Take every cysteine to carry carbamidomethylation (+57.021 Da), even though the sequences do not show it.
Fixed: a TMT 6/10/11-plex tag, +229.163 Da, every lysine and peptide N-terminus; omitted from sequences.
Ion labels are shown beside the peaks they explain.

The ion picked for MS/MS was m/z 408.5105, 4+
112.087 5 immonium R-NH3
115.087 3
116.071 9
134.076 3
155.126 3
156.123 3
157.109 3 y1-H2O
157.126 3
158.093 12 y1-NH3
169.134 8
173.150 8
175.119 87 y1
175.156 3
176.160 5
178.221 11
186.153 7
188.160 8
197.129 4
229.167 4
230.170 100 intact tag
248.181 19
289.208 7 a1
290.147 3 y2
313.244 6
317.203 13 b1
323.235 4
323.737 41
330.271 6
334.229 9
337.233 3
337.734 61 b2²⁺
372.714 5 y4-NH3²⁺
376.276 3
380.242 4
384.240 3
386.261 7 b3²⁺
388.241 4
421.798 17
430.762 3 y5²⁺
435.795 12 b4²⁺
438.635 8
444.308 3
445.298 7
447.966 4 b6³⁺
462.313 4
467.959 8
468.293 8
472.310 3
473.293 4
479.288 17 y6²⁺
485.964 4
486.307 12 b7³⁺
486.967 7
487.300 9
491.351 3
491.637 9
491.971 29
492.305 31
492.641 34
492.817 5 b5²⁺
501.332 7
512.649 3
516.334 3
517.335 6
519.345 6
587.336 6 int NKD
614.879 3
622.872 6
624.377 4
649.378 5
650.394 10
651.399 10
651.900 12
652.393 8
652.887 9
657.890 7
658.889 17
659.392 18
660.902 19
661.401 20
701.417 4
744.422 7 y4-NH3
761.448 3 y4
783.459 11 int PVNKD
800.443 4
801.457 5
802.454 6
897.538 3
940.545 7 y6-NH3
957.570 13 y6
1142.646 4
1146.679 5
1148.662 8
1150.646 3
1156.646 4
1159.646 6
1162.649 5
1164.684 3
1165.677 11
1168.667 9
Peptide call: SKPVNKDR
Confidence: 99%
Alternative assignments: none
Molecular formula: C63[13C]12H130N17[15N]3O19; Theoretical neutral mass: 1630.0135 Da; Share of listed intensity explained: 39%; Cleavages seen: 7 of 7; Protein: Small nuclear ribonucleoprotein Sm D2 (Snrpd2, P62317); Position in protein: 87-94; Organism: Mus musculus; Observed mass: 1630.013 Da

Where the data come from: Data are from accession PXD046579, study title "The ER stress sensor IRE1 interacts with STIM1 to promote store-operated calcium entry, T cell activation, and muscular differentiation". Source organism: Mus musculus. Recorded for this sample: strain: mouse embryonic fibroblasts; material: cells; medium: 25 mM glucose medium; extract: Fe-NTA phosphopeptide enrichment; mixed genotypes: IRE1 knockout and IRE1 knockout with IRE1-HA re-expression. The proteins had been digested by trypsin. The fragmentation method was HCD, and the measurements were made on Orbitrap Fusion Lumos.